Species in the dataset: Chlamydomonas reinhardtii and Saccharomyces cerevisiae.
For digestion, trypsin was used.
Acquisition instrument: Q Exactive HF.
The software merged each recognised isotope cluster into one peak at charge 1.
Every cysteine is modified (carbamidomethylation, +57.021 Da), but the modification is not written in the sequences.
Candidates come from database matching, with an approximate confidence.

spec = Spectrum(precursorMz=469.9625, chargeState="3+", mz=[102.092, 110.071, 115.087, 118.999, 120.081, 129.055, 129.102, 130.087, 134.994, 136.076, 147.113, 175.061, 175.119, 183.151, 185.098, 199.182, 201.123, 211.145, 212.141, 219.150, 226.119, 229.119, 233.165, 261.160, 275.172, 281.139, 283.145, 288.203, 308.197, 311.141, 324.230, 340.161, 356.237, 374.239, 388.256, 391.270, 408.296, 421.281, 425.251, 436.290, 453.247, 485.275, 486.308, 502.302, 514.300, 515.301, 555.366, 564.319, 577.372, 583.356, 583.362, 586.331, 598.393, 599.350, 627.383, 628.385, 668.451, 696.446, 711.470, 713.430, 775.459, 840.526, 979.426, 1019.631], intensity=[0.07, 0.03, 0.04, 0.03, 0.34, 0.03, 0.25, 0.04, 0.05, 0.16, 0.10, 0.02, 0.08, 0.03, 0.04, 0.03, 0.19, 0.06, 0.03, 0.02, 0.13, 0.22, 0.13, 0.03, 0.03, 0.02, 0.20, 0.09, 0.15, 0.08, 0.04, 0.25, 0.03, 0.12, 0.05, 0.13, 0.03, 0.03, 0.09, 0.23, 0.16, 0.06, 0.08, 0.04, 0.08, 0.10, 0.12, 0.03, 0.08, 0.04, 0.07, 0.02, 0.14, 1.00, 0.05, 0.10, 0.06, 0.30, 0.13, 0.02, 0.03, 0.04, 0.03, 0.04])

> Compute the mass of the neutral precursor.
Neutral mass = 3 × (m/z − 1.00728) = 1406.866 Da.

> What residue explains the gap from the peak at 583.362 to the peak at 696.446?
They sit 113.084 apart, and that matches leucine or isoleucine (L/I) (residue mass 113.084).

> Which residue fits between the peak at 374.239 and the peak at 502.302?
The gap comes to 128.063. The residue that fits is glutamine (Q), residue mass 128.059.

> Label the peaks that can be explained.
147.113 (y1 +K) | 374.239 (y3 +NI) | 502.302 (y4 +Q) | 599.350 (y5 +P) | 1019.631 (y9) | 261.160 (b2 +FI) | 486.308 (b4 +KP) | 583.362 (b5 +P) | 696.446 (b6 +L) | 129.102 (y1-H2O) | 130.087 (y1-NH3) | 485.275 (y4-NH3) | 233.165 (a2) | 555.366 (a5) | 668.451 (a6) | 308.197 (internal PPL) | 324.230 (internal PLI) | 340.161 (internal PQN) | 421.281 (internal PPLI) | 436.290 (internal IKPP) | 453.247 (internal IPQN) | 120.081 (F immonium)

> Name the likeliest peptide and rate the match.
FIKPPLIPQNIK (99%)

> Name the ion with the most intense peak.
The peak at m/z 599.350 is the ion y5, which here means the last 5 residues (PQNIK), charge 1+.

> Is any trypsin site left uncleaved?
The peptide contains none.

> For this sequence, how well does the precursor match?
That is an error of +0.5 ppm, since the calculated m/z is 469.9623.

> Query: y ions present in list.
y1, y3, y4, y5 and y9.